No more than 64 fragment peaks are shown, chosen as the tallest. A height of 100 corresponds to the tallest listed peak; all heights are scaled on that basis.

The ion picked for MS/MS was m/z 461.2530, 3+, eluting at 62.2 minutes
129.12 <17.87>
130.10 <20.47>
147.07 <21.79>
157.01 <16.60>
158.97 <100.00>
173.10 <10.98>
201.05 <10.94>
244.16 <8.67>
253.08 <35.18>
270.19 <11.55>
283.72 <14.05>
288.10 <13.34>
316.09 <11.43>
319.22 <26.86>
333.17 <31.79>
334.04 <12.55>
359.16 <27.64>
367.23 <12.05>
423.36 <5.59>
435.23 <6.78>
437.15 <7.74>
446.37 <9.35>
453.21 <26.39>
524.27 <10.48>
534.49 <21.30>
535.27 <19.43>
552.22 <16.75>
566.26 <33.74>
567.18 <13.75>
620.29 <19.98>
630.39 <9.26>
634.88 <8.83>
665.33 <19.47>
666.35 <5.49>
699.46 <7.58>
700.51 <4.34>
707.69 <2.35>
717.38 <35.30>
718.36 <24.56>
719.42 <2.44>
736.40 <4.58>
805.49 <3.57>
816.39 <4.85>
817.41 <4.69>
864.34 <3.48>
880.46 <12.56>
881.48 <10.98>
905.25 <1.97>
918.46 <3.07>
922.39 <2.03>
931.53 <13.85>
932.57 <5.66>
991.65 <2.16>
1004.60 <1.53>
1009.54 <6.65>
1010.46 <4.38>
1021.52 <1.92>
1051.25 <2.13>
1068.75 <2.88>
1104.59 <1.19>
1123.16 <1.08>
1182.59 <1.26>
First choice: LSIHDVPSSLWK
ID confidence: firm
Mods: none; Formula: C64H100N16O18; Theoretical neutral mass: 1380.7402 Da; Precursor mass error: -2.2 ppm; Intensity explained: 54%; Backbone bonds with an ion: 9 of 11; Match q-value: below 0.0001; Species: Mus musculus; Measured neutral mass: 1380.737 Da
Assigned peaks: 158.97 (imm. W), 717.38 (y6), 566.26 (b5), 333.17 (y2), 359.16 (y6++), 147.07 (y1), 130.10 (y1-NH3), 620.29 (y5), 665.33 (b6), 129.12 (y1-H2O), 283.72 (b5++), 931.53 (y8), 567.18 (b5 M+1), 316.09 (y2-NH3), 173.10 (a2), 201.05 (b2), 446.37 (y3), 634.88 (y11++), 932.57 (y8 M+1), 666.35 (b6 M+1), 816.39 (y7), 918.46 (b9-H2O)

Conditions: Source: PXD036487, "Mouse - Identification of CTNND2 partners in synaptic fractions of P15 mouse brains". Species sampled: Mus musculus. Sample details: strain: Swiss; material: brain synaptic membrane fraction; time: postnatal day 15. The digesting enzyme was trypsin. Instrument: Orbitrap Fusion, HCD. MS2 resolution: low (0.5 m/z tolerance).